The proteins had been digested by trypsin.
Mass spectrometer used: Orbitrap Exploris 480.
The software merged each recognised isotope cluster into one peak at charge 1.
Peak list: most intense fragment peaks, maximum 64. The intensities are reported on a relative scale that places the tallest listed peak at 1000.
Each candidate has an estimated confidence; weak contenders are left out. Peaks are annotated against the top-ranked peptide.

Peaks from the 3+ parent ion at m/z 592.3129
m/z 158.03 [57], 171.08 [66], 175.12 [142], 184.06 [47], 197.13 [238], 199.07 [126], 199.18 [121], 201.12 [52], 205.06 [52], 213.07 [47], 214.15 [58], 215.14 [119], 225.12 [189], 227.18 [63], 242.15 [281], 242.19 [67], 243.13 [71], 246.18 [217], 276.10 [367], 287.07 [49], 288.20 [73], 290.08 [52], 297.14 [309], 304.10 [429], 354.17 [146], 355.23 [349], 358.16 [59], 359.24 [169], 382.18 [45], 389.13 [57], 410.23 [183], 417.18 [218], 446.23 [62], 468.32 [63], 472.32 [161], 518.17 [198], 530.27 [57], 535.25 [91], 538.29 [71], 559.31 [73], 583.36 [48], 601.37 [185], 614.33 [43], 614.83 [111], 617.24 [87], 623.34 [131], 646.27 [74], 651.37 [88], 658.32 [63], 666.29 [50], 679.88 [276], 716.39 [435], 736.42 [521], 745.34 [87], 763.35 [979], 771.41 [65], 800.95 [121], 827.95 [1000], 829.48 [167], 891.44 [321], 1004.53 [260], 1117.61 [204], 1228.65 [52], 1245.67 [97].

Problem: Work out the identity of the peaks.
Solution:
763.35: y6
736.42: y12++
304.10: b2
276.10: a2
355.23: internal ILQ
891.44: y7
242.15: internal LQ
679.88: y11++
1004.53: y8
417.18: b3
246.18: y2
1117.61: y9
518.17: internal PMC[Carbamidomethyl]E
225.12: internal EI-H2O
623.34: y10++
199.18: internal IL-CO
800.95: y13++
215.14: internal EI-CO
614.83: y10-NH3++
1245.67: y10
535.25: y4
745.34: y6-H2O
617.24: internal PMC[Carbamidomethyl]EV
559.31: y9++
243.13: internal EI
242.19: internal LK
771.41: b6
658.32: b5
468.32: internal ILQL
227.18: internal IL
446.23: y7++
214.15: internal LQ-CO
389.13: internal PMC[Carbamidomethyl]
530.27: b4
1228.65: y10-NH3
290.08: internal C[Carbamidomethyl]E
666.29: y5
382.18: y6++
614.33: y10-H2O++

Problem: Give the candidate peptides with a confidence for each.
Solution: C[Propionamide]EILQLLKPMC[Carbamidomethyl]EVK 90%

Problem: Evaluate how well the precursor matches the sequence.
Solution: Referenced to the computed m/z of 592.3136, the error is -1.3 ppm.

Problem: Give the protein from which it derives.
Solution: Serine-protein kinase ATM (ATM, Q13315), residues 1821 to 1834.

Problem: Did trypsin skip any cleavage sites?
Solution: Missed cleavages: none.

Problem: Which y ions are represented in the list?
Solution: y2, y4, y5, y6, y7, y8, y9, y10, y11, y12 and y13.